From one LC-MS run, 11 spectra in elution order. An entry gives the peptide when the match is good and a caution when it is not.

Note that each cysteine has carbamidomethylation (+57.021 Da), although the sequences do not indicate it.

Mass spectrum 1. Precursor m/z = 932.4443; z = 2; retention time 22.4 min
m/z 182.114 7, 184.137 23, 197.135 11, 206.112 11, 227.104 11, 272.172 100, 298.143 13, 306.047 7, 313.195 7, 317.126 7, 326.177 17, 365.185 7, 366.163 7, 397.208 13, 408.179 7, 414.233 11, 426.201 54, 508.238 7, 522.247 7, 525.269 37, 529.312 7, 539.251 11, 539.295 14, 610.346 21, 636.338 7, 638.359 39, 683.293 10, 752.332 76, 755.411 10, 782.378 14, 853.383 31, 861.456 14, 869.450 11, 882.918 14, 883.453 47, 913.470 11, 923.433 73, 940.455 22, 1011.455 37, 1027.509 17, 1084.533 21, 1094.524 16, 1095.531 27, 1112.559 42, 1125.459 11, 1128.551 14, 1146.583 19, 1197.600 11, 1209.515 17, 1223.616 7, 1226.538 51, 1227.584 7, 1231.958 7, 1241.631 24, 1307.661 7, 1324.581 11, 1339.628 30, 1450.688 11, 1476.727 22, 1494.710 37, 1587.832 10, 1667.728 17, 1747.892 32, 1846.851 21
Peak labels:
- y2 +PR, 272.172
- y6, 752.332
- y7 +T, 853.383
- y9 +SA, 1011.455
- y11 +TN, 1226.538
- y12 +I, 1339.628
- y16^2, 882.918
- b3 +VPE, 326.177
- b4 +A, 397.208
- b5 +Q, 525.269
- b6 +I, 638.359
- b9 +TNS, 940.455
- b11 +AT, 1112.559
- y7-H3PO4, 755.411
- y9-H3PO4, 913.470
- y10-H3PO4, 1027.509
- y11-H3PO4, 1128.551
- y11-NH3, 1209.515
- y12-H3PO4, 1241.631
- b5-NH3, 508.238
- b11-NH3, 1095.531
- precursor-H3PO4^2, 883.453
- precursor-H2O^2, 923.433
- internal PE, 227.104
- internal AQIT, 414.233
- internal PEAQ, 426.201
Proposed peptide: VPEAQITNSATPTTT[Phospho]PR
Est. probability: 80%
Could also be: VPEAQITNSATPTT[Phospho]TPR - 10%; VPEAQITNSATPT[Phospho]TTPR - 5%
The peaks do not settle the modification site.

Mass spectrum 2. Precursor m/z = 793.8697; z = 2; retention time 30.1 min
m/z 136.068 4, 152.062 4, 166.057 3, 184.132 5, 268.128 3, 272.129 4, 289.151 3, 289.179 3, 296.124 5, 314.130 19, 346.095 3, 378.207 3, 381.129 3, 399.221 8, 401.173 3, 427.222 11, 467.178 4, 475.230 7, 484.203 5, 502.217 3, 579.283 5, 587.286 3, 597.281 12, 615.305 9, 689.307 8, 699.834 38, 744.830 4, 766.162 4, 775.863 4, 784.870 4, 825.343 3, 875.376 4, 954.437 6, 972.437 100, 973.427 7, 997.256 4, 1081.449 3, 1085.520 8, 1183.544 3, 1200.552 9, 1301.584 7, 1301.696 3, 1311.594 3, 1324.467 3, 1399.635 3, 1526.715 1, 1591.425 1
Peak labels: no ion series assigned
Proposed peptide: none found

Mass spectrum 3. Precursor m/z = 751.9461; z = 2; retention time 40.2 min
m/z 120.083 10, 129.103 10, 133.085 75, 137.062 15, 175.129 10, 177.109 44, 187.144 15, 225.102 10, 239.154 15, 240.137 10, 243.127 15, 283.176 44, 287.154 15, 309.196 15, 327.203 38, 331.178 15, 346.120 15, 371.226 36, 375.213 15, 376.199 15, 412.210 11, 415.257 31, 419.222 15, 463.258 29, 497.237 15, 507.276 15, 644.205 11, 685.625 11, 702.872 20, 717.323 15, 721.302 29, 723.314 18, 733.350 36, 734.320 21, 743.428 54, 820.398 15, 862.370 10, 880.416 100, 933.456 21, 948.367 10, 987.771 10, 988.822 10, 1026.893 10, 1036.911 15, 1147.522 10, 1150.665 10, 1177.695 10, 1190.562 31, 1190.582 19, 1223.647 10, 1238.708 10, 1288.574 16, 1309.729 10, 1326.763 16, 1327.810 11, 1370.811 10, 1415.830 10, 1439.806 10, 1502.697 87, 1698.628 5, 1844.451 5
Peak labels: no ion series assigned
Proposed peptide: no confident match

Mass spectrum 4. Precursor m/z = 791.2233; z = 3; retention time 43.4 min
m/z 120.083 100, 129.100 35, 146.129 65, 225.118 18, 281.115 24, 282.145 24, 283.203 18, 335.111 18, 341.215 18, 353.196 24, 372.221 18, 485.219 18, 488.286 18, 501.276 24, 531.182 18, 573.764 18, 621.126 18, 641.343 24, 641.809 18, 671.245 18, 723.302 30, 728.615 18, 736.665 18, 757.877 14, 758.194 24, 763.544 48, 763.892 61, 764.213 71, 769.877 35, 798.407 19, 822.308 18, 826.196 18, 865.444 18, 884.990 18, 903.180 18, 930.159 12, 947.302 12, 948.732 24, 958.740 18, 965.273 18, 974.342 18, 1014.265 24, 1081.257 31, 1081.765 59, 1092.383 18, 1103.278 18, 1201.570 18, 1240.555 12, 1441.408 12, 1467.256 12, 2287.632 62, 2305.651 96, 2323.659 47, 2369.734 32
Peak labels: no ion series assigned
Proposed peptide: unknown

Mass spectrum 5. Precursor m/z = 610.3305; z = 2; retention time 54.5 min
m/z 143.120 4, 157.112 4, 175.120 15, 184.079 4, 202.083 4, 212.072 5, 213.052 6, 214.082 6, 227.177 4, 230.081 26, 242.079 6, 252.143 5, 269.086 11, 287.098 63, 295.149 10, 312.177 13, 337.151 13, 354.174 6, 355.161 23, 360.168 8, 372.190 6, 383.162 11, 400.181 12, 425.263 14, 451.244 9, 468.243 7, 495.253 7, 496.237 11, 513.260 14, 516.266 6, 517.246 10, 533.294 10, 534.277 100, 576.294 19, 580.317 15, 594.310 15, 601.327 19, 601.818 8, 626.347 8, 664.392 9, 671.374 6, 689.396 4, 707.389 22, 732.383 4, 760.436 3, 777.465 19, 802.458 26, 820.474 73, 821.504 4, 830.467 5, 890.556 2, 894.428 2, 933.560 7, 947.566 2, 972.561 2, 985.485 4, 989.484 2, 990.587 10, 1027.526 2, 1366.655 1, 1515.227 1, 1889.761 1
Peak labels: no ion series assigned
Proposed peptide: none found

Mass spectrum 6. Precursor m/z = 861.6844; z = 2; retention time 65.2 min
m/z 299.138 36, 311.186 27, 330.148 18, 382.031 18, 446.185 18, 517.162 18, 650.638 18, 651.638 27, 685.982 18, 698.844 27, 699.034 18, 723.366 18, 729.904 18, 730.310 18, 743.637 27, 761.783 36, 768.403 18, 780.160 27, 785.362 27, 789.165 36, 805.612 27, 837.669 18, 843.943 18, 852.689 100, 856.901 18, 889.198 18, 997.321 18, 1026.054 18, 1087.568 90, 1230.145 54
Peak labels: no ion series assigned
Proposed peptide: no confident match

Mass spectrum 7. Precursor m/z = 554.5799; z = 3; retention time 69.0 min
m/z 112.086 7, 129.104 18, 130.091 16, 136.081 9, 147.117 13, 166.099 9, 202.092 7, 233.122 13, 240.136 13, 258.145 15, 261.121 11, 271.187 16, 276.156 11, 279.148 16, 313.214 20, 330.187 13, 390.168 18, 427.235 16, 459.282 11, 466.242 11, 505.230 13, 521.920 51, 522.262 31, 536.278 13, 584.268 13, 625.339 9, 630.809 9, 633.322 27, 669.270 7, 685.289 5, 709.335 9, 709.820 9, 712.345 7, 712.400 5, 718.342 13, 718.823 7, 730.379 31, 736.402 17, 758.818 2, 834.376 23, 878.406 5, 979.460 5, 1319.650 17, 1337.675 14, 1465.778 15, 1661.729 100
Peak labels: no ion series assigned
Proposed peptide: not identified

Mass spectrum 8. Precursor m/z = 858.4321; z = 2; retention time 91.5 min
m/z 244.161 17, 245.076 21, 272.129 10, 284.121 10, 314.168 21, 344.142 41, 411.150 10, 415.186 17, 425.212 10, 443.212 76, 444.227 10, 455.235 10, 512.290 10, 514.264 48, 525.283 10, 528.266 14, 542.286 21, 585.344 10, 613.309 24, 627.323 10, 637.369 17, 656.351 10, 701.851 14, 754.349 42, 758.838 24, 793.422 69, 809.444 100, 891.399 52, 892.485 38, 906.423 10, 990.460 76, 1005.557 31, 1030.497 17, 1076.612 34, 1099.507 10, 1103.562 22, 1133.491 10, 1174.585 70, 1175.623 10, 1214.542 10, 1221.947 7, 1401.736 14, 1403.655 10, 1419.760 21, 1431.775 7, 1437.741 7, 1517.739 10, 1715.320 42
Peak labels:
- y2 +PK, 244.161
- y6, 754.349
- y7 +H, 891.399
- y8 +V, 990.460
- y9 +I, 1103.562
- y10 +A, 1174.585
- y12^2 +EV, 701.851
- y13 +D, 1517.739
- b3 +VVD, 314.168
- b4 +E, 443.212
- b5 +V, 542.286
- b6 +A, 613.309
- y6-H3PO4, 656.351
- y7-H3PO4, 793.422
- y8-H3PO4, 892.485
- y9-H3PO4, 1005.557
- y10-H3PO4, 1076.612
- y13-H3PO4, 1419.760
- precursor-H3PO4^2, 809.444
- internal DE, 245.076
- internal VDE, 344.142
Proposed peptide: VVDEVAIVHLTES[Phospho]PK
Est. probability: 85%
Could also be: VVDEVAIVHLT[Phospho]ESPK - 15%
The peaks do not settle the modification site.
Error: -2.7 ppm; Order not shown by the fragments: L10-S13, P14-K15

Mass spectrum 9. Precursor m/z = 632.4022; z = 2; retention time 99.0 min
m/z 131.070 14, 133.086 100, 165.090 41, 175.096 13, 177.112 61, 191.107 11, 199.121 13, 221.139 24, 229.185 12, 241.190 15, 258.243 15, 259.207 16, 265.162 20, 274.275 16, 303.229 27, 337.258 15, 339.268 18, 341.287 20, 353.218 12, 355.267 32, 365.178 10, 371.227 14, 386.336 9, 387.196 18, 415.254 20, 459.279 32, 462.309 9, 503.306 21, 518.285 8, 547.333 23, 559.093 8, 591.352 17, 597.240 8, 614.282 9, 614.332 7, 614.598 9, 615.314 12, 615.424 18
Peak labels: no ion series assigned
Proposed peptide: unassigned

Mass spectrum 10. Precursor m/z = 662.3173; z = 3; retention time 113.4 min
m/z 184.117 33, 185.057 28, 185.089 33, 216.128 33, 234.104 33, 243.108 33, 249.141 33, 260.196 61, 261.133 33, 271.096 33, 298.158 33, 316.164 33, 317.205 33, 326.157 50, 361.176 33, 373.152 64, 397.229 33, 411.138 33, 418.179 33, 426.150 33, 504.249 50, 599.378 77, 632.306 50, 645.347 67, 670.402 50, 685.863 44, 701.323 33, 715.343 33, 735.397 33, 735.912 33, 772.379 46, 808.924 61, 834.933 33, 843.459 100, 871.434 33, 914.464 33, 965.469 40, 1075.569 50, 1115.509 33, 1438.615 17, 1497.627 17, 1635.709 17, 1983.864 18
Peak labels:
- y2 +IK, 260.196
- y5 +PEI, 599.378
- y6 +A, 670.402
- y12^2, 685.863
- y13^2 +V, 735.397
- y14^2 +F, 808.924
- y15-H3PO4^2, 843.459
- b2-NH3, 185.057
- b3-H3PO4, 271.096
- b4-H3PO4, 418.179
Proposed peptide: SNS[Phospho]FVGTHEYLAPEIIK
Est. probability: 50%
Could also be: S[Phospho]NSFVGTHEYLAPEIIK - 40%
The peaks do not settle the modification site.

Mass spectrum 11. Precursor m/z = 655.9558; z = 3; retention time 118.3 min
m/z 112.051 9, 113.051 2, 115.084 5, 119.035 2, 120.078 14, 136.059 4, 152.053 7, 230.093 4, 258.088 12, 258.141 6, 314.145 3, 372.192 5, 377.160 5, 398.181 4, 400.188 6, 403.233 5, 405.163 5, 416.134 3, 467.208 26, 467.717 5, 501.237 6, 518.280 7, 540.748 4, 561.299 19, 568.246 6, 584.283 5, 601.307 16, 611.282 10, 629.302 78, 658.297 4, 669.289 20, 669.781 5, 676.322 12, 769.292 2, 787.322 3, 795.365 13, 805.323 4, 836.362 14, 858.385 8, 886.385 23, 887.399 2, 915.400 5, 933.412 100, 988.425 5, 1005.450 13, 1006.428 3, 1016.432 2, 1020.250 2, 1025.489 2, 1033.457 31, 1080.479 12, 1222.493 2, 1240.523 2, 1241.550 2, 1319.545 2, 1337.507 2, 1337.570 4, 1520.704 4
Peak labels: no ion series assigned
Proposed peptide: no reliable match

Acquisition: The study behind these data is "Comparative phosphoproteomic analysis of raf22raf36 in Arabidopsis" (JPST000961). Sample organism: Arabidopsis thaliana. The study examines how the Raf-like kinases Raf36 and Raf22, which act downstream of SnRK2 kinases, shape abscisic acid (ABA) signalling in Arabidopsis. Phosphoproteomes of wild-type and raf22raf36-1 double mutant plants were compared to find proteins phosphorylated downstream of these kinases. The protein sample was treated with trypsin for digestion. The measurements were made on TripleTOF 5600.